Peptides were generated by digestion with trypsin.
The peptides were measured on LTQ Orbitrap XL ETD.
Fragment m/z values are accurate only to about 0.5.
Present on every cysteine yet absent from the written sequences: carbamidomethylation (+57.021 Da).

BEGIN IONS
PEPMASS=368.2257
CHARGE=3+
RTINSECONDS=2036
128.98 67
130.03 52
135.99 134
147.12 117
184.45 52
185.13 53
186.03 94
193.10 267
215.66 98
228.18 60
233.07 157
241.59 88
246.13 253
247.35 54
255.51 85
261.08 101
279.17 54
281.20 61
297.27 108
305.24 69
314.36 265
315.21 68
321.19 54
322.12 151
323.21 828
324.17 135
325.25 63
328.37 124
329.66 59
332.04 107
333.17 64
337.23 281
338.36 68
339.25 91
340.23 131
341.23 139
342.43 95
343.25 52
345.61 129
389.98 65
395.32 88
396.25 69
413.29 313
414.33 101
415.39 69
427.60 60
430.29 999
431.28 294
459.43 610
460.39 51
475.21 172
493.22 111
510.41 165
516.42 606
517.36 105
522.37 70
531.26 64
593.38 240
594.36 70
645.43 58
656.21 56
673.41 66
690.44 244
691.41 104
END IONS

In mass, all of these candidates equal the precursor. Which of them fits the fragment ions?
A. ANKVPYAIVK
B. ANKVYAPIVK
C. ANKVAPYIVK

A (ANKVPYAIVK). In terms of matched b and y ions, the counts are 18 for A, 12 for B and 11 for C.

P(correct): 0.99
Interpreted peaks: y_1 147.12, y_2 246.13, y_4 430.29, y_4^2 215.66, y_5 593.38, y_6 690.44, y_8^2 459.43, y_9^2 516.42, b_2 186.03, b_4 413.29, b_5 510.41, b_6 673.41, y_2-H2O 228.18, y_3-H2O 341.23, b_6-H2O^2 328.37, y_5^2 or b_3-NH3 297.27, y_7^2 or b_4-H2O 395.32, imm. Y 135.99, b_4+i 414.33, y_4+i 431.28, y_5+i 594.36, y_6+i 691.41